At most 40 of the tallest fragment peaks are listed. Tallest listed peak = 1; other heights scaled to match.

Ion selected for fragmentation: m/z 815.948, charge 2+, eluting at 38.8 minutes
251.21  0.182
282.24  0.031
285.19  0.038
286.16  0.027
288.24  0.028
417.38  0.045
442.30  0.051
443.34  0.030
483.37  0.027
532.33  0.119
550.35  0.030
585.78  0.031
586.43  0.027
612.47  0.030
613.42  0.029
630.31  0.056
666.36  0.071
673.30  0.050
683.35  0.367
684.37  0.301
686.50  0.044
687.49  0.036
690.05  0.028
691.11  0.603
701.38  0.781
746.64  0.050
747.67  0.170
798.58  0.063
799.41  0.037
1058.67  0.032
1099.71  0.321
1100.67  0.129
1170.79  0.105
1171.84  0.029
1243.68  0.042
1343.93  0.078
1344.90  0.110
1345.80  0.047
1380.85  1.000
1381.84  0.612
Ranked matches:
#1 HLPLAPTQLQDELR - very strong
Chemical formula: C72H119N21O22; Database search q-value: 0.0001; From protein: G domain-containing protein (Tb09.211.3900, Q38DB9); Organism: Trypanosoma brucei
Peak identities: b2 251.21; y2 288.24; y3 417.38; y7-H2O²⁺ 442.30; y4 or b5 532.33; b6-NH3 612.47; y12²⁺ 691.11; y13²⁺ 747.67; y9 1099.71; y9 13C 1100.67; y10 1170.79; y10 13C 1171.84; b12 1343.93; y12 1380.85; y12 13C 1381.84

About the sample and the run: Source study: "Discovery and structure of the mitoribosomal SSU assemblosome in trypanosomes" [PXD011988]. Sample: Trypanosoma brucei brucei TREU927. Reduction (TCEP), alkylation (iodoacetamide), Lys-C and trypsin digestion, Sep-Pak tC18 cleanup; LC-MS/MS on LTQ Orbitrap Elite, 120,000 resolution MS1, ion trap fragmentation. Sample conditions: strain: TREU927; material: affinity-purified mitoribosomal small subunit assembly intermediate. Digestion enzyme: trypsin. Measured on LTQ Orbitrap Elite. Fragment m/z values are accurate only to about 0.5.